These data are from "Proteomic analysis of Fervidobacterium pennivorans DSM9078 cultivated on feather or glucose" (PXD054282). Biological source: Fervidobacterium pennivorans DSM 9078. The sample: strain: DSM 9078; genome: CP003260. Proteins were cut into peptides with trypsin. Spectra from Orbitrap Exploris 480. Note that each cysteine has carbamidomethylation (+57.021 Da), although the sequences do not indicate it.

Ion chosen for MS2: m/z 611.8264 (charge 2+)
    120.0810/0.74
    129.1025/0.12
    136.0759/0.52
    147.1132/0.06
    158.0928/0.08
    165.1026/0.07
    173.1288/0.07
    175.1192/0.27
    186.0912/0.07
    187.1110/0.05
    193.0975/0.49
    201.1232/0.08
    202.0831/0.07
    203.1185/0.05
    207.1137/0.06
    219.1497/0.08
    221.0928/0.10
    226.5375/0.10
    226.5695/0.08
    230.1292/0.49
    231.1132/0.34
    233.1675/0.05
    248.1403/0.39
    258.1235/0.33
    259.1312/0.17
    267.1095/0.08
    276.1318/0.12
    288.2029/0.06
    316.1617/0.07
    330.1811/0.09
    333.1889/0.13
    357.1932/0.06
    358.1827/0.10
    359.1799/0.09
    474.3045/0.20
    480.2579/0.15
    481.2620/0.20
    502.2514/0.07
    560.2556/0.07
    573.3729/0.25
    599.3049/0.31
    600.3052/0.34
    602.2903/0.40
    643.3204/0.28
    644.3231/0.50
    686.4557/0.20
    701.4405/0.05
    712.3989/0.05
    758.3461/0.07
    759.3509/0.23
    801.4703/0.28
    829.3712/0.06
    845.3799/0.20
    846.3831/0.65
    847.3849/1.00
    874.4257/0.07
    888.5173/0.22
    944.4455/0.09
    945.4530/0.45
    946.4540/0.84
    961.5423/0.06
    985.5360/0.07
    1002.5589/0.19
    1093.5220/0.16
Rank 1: GYNSDIVSVLR, probability 0.99
Modifications: none; Formula: C53H87N15O18; Error: +2.4 ppm; Cleavages seen: 7 of 10; Protein match: Alpha-1,4 glucan phosphorylase (Ferpe_1806, H9UEB6); Taxon: Fervidobacterium pennivorans; Cleavage: one end was not made by the enzyme
Labelled peaks:
    120.0810/0.74 = ?
    129.1025/0.12 = ?
    136.0759/0.52 = Y immonium
    147.1132/0.06 = ?
    158.0928/0.08 = y1-17
    165.1026/0.07 = ?
    173.1288/0.07 = ?
    175.1192/0.27 = y1
    186.0912/0.07 = ?
    187.1110/0.05 = ?
    193.0975/0.49 = a2
    201.1232/0.08 = ?
    202.0831/0.07 = ?
    203.1185/0.05 = ?
    207.1137/0.06 = ?
    219.1497/0.08 = ?
    221.0928/0.10 = b2
    226.5375/0.10 = ?
    226.5695/0.08 = ?
    230.1292/0.49 = ?
    231.1132/0.34 = ?
    233.1675/0.05 = ?
    248.1403/0.39 = ?
    258.1235/0.33 = ?
    259.1312/0.17 = ?
    267.1095/0.08 = ?
    276.1318/0.12 = ?
    288.2029/0.06 = y2
    316.1617/0.07 = ?
    330.1811/0.09 = ?
    333.1889/0.13 = ?
    357.1932/0.06 = ?
    358.1827/0.10 = ?
    359.1799/0.09 = ?
    474.3045/0.20 = y4
    480.2579/0.15 = ?
    481.2620/0.20 = ?
    502.2514/0.07 = ?
    560.2556/0.07 = ?
    573.3729/0.25 = y5
    599.3049/0.31 = ?
    600.3052/0.34 = ?
    602.2903/0.40 = ?
    643.3204/0.28 = ?
    644.3231/0.50 = ?
    686.4557/0.20 = y6
    701.4405/0.05 = ?
    712.3989/0.05 = ?
    758.3461/0.07 = ?
    759.3509/0.23 = ?
    801.4703/0.28 = ?
    829.3712/0.06 = ?
    845.3799/0.20 = ?
    846.3831/0.65 = ?
    847.3849/1.00 = ?
    874.4257/0.07 = ?
    888.5173/0.22 = y8
    944.4455/0.09 = ?
    945.4530/0.45 = ?
    946.4540/0.84 = ?
    961.5423/0.06 = ?
    985.5360/0.07 = y9-17
    1002.5589/0.19 = y9
    1093.5220/0.16 = ?